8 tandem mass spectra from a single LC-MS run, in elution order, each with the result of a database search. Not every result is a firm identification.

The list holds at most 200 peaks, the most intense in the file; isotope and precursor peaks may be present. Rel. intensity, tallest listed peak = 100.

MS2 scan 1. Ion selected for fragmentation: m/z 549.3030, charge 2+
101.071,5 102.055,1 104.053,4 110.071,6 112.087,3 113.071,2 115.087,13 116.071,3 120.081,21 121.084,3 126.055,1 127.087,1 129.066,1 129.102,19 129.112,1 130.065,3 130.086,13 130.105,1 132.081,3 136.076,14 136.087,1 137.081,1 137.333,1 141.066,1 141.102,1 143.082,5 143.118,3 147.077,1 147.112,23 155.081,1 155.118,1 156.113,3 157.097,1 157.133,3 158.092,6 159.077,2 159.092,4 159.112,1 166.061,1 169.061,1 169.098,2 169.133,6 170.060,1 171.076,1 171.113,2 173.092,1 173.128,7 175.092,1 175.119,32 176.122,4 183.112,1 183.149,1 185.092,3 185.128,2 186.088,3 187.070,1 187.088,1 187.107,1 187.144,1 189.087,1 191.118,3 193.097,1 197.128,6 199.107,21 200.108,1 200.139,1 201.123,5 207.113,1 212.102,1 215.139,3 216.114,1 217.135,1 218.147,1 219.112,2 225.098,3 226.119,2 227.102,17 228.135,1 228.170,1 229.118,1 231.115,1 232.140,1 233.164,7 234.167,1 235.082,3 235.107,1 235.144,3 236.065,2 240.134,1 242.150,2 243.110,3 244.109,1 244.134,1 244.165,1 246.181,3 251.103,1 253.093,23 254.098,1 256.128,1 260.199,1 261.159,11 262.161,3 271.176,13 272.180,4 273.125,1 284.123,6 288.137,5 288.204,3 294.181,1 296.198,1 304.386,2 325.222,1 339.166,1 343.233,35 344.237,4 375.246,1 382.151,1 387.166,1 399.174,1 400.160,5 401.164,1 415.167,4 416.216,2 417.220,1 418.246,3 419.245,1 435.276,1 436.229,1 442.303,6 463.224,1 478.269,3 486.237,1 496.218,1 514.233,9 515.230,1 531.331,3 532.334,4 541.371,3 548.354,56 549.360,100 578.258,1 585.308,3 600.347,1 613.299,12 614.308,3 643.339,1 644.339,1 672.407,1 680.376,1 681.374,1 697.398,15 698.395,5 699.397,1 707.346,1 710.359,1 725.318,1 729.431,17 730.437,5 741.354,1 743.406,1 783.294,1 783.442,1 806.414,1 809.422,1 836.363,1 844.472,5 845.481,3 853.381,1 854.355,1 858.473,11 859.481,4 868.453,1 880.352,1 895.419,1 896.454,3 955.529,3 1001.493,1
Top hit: AAPEGMVVPVK
Est. probability: 99%
Precursor mass error: -3.3 ppm | Share of listed intensity explained: 27% | Protein match: Nicotinamide phosphoribosyltransferase (PCOR1329_LOCUS27548, A0ABN9S8T2) | Order taken from the database: none
Assigned peaks: 102.055 imm(E), 104.053 imm(M), 115.087 a2, 129.102 y1-H2O, 130.086 y1-NH3, 143.082 b2, 147.112 y1, 228.170 y2-H2O, 240.134 b3, 246.181 y2, 284.123 PEG internal, 288.137 GMV internal, 296.198 VVP internal, 325.222 y3-H2O, 343.233 y3, 344.237 y3 iso1, 415.167 PEGM internal, 442.303 y4, 478.269 y9 2+, 514.233 PEGMV internal, 541.371 y5, 613.299 PEGMVV internal, 672.407 y6, 729.431 y7, 730.437 y7 iso1, 858.473 y8, 859.481 y8 iso1, 955.529 y9

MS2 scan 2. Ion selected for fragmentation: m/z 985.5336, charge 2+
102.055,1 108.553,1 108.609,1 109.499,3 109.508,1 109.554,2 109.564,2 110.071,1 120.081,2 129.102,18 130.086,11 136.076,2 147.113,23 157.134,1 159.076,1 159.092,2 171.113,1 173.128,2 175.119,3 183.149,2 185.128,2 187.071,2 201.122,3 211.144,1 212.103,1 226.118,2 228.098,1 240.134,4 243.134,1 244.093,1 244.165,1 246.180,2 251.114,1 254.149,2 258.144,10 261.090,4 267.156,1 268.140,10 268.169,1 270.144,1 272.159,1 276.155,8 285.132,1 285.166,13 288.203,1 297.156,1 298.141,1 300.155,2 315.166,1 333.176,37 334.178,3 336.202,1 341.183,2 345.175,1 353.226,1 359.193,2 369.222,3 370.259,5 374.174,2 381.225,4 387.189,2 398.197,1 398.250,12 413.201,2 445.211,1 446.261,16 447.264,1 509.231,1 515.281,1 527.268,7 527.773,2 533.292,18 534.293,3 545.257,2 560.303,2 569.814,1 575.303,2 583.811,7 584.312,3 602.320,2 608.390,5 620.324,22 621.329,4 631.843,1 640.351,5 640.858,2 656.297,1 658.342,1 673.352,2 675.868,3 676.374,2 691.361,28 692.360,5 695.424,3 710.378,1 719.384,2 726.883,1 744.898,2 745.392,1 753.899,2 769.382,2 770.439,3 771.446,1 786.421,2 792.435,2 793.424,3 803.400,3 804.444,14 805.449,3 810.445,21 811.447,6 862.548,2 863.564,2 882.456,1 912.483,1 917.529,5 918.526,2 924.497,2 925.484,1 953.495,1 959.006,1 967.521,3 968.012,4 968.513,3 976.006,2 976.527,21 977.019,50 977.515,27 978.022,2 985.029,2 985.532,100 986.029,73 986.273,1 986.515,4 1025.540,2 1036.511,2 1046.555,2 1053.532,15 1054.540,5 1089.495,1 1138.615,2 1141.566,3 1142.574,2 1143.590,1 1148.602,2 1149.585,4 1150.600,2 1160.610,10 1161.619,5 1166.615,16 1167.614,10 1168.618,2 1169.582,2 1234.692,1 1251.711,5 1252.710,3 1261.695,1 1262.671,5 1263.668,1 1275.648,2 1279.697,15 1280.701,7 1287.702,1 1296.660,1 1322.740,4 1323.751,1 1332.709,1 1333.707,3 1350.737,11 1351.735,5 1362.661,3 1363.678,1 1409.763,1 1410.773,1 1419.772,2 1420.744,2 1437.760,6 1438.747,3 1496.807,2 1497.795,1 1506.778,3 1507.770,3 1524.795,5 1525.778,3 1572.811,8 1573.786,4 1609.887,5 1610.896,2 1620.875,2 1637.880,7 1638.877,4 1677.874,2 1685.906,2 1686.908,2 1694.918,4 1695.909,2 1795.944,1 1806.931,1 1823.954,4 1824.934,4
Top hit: unknown

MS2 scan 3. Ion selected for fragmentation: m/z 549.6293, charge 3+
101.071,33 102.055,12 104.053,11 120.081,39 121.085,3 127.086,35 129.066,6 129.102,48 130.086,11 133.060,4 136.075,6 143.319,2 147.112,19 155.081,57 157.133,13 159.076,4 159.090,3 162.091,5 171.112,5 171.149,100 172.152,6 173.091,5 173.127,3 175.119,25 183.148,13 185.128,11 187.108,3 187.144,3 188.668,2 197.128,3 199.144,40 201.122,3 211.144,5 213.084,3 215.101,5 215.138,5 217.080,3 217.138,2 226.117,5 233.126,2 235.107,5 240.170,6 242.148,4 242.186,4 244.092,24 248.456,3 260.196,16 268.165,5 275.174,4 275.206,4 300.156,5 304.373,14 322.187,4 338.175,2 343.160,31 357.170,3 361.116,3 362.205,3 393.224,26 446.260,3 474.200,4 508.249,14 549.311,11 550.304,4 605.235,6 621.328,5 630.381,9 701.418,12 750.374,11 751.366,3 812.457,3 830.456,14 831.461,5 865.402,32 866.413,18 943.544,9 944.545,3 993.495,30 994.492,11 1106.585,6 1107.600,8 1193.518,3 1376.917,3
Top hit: VVVDQLKDQ[Deamidated]IDAFR
Est. probability: 99%
Precursor mass error: -0.9 ppm | Share of listed intensity explained: 46% | Order taken from the database: V3-Q5
Assigned peaks: 101.071 imm(Q), 120.081 imm(F), 121.085 imm(F) iso1, 171.149 a2, 172.152 a2 iso1, 175.119 y1, 199.144 b2, 300.156 IDA internal, 322.187 y2, 343.160 VDQ internal, 393.224 y3, 508.249 y4, 621.328 y5, 750.374 y6, 865.402 y7, 866.413 y7 iso1, 993.495 y8, 994.492 y8 iso1, 1106.585 y9

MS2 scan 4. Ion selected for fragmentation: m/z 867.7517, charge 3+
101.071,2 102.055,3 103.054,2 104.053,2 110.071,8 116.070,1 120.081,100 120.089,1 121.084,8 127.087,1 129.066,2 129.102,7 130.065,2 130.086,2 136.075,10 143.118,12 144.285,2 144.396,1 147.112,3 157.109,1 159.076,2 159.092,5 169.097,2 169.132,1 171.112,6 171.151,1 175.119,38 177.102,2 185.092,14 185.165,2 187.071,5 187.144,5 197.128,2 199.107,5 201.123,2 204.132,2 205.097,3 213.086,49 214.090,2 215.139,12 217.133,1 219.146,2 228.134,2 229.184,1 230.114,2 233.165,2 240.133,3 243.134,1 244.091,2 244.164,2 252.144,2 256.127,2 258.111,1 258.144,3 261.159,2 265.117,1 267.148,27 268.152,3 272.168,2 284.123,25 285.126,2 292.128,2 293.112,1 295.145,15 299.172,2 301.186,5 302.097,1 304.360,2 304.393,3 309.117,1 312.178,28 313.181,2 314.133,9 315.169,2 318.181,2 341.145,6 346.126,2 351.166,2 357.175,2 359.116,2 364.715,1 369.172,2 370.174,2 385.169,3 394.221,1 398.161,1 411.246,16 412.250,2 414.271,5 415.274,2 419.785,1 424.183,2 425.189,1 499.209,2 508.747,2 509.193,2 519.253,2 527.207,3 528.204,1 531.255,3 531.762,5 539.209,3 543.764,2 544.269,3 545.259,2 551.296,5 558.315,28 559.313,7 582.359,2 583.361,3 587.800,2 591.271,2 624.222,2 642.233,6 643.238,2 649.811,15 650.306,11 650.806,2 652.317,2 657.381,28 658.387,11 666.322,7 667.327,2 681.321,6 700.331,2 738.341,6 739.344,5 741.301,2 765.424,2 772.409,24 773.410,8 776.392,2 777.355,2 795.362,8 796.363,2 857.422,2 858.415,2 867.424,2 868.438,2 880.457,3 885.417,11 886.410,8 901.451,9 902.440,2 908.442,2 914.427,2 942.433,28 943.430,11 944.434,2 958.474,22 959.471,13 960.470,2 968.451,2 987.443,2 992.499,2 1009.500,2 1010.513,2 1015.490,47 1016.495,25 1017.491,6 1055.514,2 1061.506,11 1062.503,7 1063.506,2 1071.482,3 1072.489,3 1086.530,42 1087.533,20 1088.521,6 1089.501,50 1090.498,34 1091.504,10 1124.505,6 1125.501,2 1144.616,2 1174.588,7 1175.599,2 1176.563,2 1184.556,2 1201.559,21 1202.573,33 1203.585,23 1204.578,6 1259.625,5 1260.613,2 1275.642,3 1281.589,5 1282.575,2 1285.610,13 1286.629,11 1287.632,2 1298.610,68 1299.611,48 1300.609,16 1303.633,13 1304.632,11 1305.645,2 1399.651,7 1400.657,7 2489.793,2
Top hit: no reliable match

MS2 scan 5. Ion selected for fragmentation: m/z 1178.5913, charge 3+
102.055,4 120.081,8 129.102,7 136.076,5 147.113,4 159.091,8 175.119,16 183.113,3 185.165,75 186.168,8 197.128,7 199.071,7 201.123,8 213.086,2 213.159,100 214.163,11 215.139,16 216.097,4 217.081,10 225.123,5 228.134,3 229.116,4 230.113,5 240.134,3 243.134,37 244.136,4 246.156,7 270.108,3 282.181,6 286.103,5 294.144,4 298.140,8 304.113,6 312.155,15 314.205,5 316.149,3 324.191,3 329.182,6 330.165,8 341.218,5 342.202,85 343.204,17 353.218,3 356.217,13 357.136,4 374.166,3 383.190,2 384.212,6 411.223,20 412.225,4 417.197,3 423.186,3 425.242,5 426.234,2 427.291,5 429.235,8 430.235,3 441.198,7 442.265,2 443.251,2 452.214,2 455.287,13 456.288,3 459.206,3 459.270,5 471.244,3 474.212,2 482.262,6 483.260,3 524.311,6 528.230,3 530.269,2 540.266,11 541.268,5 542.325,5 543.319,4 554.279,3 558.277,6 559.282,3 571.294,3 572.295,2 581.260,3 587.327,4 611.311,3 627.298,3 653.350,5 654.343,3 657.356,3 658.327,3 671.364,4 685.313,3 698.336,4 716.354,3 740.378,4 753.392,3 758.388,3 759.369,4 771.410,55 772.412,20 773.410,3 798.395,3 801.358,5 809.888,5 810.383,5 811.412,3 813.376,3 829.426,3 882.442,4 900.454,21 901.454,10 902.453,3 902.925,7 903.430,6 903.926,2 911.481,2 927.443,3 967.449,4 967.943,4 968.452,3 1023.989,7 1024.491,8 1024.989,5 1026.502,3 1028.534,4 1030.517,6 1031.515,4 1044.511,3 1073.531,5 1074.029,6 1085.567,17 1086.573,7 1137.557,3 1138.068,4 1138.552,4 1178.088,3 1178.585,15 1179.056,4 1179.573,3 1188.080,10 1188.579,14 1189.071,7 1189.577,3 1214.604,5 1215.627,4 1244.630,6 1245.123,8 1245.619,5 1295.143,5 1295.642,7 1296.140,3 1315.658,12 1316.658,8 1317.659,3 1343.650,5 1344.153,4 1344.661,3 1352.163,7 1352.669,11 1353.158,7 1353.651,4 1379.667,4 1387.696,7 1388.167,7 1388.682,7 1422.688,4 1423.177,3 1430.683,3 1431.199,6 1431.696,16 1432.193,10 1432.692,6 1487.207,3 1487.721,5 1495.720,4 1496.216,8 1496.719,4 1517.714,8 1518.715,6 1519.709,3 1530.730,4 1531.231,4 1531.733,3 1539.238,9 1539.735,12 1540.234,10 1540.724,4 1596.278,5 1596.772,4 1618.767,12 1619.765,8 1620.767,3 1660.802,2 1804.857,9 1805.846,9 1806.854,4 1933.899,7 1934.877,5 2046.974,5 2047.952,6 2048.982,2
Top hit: VLELSESANTLTQVLEWTSD[Methyl]TEGKDVSQNVAR
Est. probability: 10%
Close rivals: VLELSESANTLTQVLEWTSDTEGKD[Methyl]VSQNVAR, 10%; VLELSESANTLTQVLEWTSDTE[Methyl]GKDVSQNVAR, 5%; VLELSESANTLTQVLE[Methyl]WTSDTEGKDVSQNVAR, 5%
The site of the modification is ambiguous.
Assigned peaks for the leading candidate: 102.055 imm(E), 159.091 imm(W), 175.119 y1, 185.165 a2, 186.168 a2 iso1, 213.159 b2, 214.163 b2 iso1, 246.156 y2, 286.103 SES-H2O internal, 304.113 SES internal, 312.155 ELS-H2O internal, 314.205 a3, 324.191 b3-H2O, 329.182 NTL internal, 330.165 ELS internal, 341.218 QVL internal, 342.202 b3, 343.204 b3 iso1, 356.217 LEL internal, 374.166 SANT internal, 417.197 LSES internal, 427.291 a4, 442.265 LTQV internal, 443.251 LELS internal, 455.287 b4, 456.288 b4 iso1, 459.206 ELSE internal, 459.270 y4, 524.311 b5-H2O, 542.325 b5, 587.327 y5, 653.350 b6-H2O, 671.364 b6, 740.378 b7-H2O, 758.388 b7, 811.412 b8-H2O, 829.426 b8, 1026.502 b10-H2O, 1044.511 b10, 1138.552 y20 2+, 1178.585 precursor 3+, 1379.667 y25-H2O 2+, 1430.683 b26 2+, 2048.982 y18

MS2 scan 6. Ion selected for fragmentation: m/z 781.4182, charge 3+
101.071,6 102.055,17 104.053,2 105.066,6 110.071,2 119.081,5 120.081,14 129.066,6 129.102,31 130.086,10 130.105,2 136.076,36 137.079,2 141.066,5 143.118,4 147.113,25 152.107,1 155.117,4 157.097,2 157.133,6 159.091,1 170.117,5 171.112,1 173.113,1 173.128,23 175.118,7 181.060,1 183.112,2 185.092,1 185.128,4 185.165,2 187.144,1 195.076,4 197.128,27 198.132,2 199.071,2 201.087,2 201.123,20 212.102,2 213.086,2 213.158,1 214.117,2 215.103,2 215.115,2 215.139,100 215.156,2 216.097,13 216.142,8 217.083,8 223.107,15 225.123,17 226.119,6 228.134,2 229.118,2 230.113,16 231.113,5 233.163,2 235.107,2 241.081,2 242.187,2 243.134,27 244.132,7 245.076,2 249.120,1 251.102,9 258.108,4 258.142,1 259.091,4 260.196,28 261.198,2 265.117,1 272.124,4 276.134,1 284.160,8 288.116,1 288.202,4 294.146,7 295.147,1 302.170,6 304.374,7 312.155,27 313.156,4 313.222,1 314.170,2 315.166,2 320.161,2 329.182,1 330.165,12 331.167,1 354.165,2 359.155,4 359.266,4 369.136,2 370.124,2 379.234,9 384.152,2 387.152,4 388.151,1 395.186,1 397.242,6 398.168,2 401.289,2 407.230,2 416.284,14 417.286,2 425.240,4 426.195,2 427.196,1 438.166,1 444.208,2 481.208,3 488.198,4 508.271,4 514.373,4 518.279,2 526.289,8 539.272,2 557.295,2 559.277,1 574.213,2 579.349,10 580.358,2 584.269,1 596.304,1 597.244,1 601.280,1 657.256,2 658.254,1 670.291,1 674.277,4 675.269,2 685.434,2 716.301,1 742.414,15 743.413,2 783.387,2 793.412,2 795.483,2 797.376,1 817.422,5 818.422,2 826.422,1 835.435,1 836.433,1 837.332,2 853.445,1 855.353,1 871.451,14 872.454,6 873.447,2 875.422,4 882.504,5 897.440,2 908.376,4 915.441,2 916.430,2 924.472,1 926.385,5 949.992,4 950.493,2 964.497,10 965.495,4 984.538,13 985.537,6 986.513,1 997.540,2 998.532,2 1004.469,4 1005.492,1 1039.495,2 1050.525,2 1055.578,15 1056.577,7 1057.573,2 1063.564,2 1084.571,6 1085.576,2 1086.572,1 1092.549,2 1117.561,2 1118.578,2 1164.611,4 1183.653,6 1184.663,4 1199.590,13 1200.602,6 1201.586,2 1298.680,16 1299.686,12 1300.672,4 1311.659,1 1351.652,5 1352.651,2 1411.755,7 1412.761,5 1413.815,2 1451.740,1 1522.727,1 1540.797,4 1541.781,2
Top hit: ELSLTQEELDKALEYYGVLK via the M+1 peak
Est. probability: 90%
Share of listed intensity explained: 61% | Protein match: Uncharacterized protein (PCOR1329_LOCUS62020, A0ABN9W002) | Order taken from the database: E1-L2, T5-Q6
Assigned peaks: 101.071 imm(Q), 102.055 a1, 129.102 y1-H2O, 130.086 y1-NH3, 130.105 y1-H2O iso1, 136.076 imm(Y), 137.079 imm(Y) iso1, 147.113 y1, 157.097 GV internal, 157.133 AL-CO internal, 173.128 LS-CO internal, 183.112 LS-H2O internal, 185.128 AL internal, 185.165 VL-CO internal, 201.123 LS internal, 212.102 TQ-H2O internal, 213.158 VL internal, 215.139 a2, 216.142 a2 iso1, 225.123 b2-H2O, 229.118 LD internal, 230.113 TQ internal, 241.081 EE-H2O internal, 242.187 y2-H2O, 243.134 b2, 258.108 QE internal, 259.091 EE internal, 260.196 y2, 261.198 y2 iso1, 302.170 a3, 312.155 b3-H2O, 313.156 b3-H2O iso1, 313.222 KAL internal, 314.170 ALE internal, 315.166 DKA internal, 320.161 YGV internal, 330.165 b3, 331.167 b3 iso1, 359.155 TQE internal, 359.266 y3, 384.152 YYG internal, 387.152 QEE internal, 416.284 y4, 417.286 y4 iso1, 425.240 b4-H2O, 488.198 TQEE internal, 526.289 b5-H2O, 579.349 y5, 742.414 y6, 743.413 y6 iso1, 783.387 b7-H2O, 826.422 y14-H2O 2+, 835.435 y14 2+, 853.445 y7-H2O, 871.451 y7, 872.454 y7 iso1, 949.992 y16 2+, 950.493 y16 2+ iso1, 984.538 y8, 985.537 y8 iso1, 997.540 y17-H2O 2+, 1055.578 y9, 1056.577 y9 iso1, 1057.573 y9 iso2, 1183.653 y10, 1184.663 y10 iso1, 1298.680 y11, 1299.686 y11 iso1, 1411.755 y12, 1412.761 y12 iso1, 1540.797 y13

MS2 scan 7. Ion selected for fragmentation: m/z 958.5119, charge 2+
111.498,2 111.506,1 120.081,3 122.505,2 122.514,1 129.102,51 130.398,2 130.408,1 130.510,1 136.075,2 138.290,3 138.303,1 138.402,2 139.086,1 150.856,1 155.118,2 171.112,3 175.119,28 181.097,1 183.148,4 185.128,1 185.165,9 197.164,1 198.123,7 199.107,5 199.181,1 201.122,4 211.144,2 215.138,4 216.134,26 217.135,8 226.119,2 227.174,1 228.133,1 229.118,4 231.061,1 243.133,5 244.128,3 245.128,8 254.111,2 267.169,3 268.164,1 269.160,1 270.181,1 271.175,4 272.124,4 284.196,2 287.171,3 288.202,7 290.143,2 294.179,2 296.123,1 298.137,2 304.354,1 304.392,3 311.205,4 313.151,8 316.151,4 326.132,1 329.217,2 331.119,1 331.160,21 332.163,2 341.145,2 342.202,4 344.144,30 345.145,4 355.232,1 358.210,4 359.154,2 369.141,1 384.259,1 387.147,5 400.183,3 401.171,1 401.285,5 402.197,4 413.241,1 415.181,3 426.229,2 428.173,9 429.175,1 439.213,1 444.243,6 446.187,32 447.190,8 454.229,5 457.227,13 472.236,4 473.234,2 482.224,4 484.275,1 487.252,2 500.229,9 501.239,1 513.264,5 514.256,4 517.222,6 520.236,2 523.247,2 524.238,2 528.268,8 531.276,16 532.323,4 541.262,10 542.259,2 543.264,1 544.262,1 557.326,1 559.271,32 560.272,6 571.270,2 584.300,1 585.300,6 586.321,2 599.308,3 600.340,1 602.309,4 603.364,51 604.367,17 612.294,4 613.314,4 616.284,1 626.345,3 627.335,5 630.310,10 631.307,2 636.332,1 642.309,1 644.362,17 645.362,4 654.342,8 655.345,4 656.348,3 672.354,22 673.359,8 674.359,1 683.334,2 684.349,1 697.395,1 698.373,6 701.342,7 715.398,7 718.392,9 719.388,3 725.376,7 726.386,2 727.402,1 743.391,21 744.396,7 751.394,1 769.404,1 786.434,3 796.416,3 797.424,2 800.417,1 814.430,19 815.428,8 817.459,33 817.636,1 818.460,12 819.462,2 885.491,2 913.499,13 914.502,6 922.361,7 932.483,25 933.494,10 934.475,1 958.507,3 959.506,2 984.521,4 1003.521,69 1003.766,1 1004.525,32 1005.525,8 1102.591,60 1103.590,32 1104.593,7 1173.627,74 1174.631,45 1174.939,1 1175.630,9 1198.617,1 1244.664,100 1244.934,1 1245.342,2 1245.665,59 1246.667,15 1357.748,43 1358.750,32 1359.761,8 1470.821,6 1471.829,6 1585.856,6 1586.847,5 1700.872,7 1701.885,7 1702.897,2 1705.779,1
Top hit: SKDDLLAAVADVDAMIIR
Est. probability: 75%
Assigned peaks: 171.112 AV internal, 175.119 y1, 185.128 LA internal, 198.123 b2-H2O, 199.107 b2-NH3, 199.181 LL-CO internal, 201.122 DL-CO internal, 216.134 b2, 217.135 b2 iso1, 227.174 LL internal, 229.118 DL internal, 231.061 DD internal, 244.128 KD internal, 271.175 y2-NH3, 288.202 y2, 313.151 b3-H2O, 331.160 b3, 332.163 b3 iso1, 342.202 DLL internal, 344.144 DDL internal, 345.145 DDL internal iso1, 355.232 LAAV internal, 359.154 KDD internal, 384.259 y3-NH3, 401.285 y3, 413.241 DLLA internal, 428.173 b4-H2O, 429.175 b4-H2O iso1, 446.187 b4, 447.190 b4 iso1, 457.227 DDLL internal, 472.236 KDDL internal, 531.276 a5, 532.323 y4, 541.262 b5-H2O, 559.271 b5, 560.272 b5 iso1, 603.364 y5, 604.367 y5 iso1, 644.362 a6, 645.362 a6 iso1, 654.342 b6-H2O, 655.345 b6-H2O iso1, 656.348 b6-H2O iso2, 672.354 b6, 673.359 b6 iso1, 674.359 b6 iso2, 715.398 a7, 718.392 y6, 725.376 b7-H2O, 727.402 y14-NH3 2+, 743.391 b7, 744.396 b7 iso1, 786.434 a8, 796.416 b8-H2O, 797.424 b8-H2O iso1, 814.430 b8, 815.428 b8 iso1, 817.459 y7, 818.460 y7 iso1, 819.462 y7 iso2, 913.499 b9, 914.502 b9 iso1, 932.483 y8, 933.494 y8 iso1, 958.507 precursor 2+, 1003.521 y9, 1004.525 y9 iso1, 1005.525 y9 iso2, 1102.591 y10, 1103.590 y10 iso1, 1104.593 y10 iso2, 1173.627 y11, 1174.631 y11 iso1, 1175.630 y11 iso2, 1198.617 b12, 1244.664 y12, 1245.665 y12 iso1, 1246.667 y12 iso2, 1357.748 y13, 1358.750 y13 iso1, 1359.761 y13 iso2, 1470.821 y14, 1471.829 y14 iso1, 1585.856 y15, 1586.847 y15 iso1, 1700.872 y16, 1701.885 y16 iso1, 1702.897 y16 iso2

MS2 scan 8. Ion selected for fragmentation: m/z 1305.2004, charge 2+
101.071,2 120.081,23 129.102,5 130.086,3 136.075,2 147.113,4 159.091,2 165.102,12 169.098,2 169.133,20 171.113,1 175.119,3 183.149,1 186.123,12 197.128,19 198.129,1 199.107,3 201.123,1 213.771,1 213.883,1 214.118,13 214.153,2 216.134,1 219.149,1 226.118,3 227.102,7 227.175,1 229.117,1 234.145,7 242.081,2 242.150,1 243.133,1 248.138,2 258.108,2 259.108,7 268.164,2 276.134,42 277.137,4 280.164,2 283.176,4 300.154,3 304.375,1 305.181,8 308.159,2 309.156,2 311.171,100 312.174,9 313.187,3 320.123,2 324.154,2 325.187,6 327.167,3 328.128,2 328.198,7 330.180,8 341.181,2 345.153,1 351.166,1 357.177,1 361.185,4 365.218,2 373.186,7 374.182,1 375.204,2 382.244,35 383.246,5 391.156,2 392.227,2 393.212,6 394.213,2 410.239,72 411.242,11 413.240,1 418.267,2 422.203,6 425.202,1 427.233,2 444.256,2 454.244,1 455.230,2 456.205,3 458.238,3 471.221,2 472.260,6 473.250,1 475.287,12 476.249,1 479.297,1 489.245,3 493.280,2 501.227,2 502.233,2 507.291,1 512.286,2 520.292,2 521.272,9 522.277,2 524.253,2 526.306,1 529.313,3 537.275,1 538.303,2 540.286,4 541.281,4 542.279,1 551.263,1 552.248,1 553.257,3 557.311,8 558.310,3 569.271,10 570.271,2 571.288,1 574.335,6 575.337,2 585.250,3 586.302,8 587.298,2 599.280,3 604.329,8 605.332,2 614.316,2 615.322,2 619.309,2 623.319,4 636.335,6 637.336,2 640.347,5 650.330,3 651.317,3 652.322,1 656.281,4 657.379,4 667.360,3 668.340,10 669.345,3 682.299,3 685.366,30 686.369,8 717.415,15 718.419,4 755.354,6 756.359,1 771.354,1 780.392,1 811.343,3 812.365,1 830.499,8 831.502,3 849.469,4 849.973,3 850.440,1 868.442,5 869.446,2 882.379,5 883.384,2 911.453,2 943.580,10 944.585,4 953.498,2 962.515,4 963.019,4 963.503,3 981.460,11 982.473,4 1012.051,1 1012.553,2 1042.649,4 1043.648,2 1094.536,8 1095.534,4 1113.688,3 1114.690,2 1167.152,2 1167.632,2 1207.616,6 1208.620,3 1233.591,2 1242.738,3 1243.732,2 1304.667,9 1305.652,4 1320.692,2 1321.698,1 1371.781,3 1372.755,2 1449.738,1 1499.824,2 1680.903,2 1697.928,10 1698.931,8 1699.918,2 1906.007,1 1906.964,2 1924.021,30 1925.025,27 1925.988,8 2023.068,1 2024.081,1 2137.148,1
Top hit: FQPVNVPEPTQEEAVLILEGLASK via the M+1 peak
Est. probability: 99%
Share of listed intensity explained: 58% | Protein match: Clp R domain-containing protein (PCOR1329_LOCUS84172, A0ABN9YAV7) | Order taken from the database: F1-Q2, P7-E8, P9-T10
Assigned peaks: 101.071 imm(Q), 120.081 imm(F), 129.102 y1-H2O, 130.086 y1-NH3, 147.113 y1, 216.134 y2-H2O, 234.145 y2, 242.150 GLA internal, 248.138 a2, 259.108 b2-NH3, 276.134 b2, 277.137 b2 iso1, 300.154 EAV internal, 305.181 y3, 309.156 PTQ-H2O internal, 311.171 PVN internal, 312.174 PVN internal iso1, 313.187 VNV internal, 324.154 PEP internal, 325.187 QPV internal, 327.167 PTQ internal, 373.186 b3, 410.239 PVNV internal, 411.242 PVNV internal iso1, 413.240 EAVL internal, 418.267 y4, 425.202 PEPT internal, 454.244 b4-H2O, 455.230 b4-NH3, 456.205 EPTQ internal, 472.260 b4, 475.287 y5, 507.291 PVNVP internal, 569.271 b5-NH3, 570.271 b5-NH3 iso1, 585.250 PTQEE internal, 586.302 b5, 604.329 y6, 605.332 y6 iso1, 636.335 PVNVPE internal, 637.336 PVNVPE internal iso1, 667.360 b6-H2O, 668.340 b6-NH3, 669.345 b6-NH3 iso1, 682.299 PEPTQE internal, 685.366 b6, 686.369 b6 iso1, 717.415 y7, 718.419 y7 iso1, 830.499 y8, 831.502 y8 iso1, 849.469 y16 2+, 849.973 y16 2+ iso1, 911.453 b8, 943.580 y9, 944.585 y9 iso1, 962.515 y18 2+, 963.019 y18 2+ iso1, 1012.051 y19 2+, 1012.553 y19 2+ iso1, 1042.649 y10, 1043.648 y10 iso1, 1113.688 y11, 1114.690 y11 iso1, 1242.738 y12, 1243.732 y12 iso1, 1371.781 y13, 1499.824 y14, 1680.903 y16-NH3, 1697.928 y16, 1698.931 y16 iso1, 1906.007 y18-H2O, 1924.021 y18, 1925.025 y18 iso1, 2137.148 y20

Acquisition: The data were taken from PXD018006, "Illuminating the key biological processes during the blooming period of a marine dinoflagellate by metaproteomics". The sample was sourced from Prorocentrum donghaiense. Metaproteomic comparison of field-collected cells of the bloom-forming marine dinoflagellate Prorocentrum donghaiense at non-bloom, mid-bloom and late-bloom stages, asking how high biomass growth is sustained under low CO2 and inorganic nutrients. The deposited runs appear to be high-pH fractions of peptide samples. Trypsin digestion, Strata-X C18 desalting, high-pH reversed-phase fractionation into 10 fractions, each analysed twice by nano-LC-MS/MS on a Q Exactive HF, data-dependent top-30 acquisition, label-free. Sample conditions: material: cells (field phytoplankton); setting: coastal sea, dinoflagellate bloom area; extract: tryptic peptides, high-pH reversed-phase fraction. Cleaved with trypsin. The instrument in this experiment was Q Exactive HF; ions were fragmented by HCD.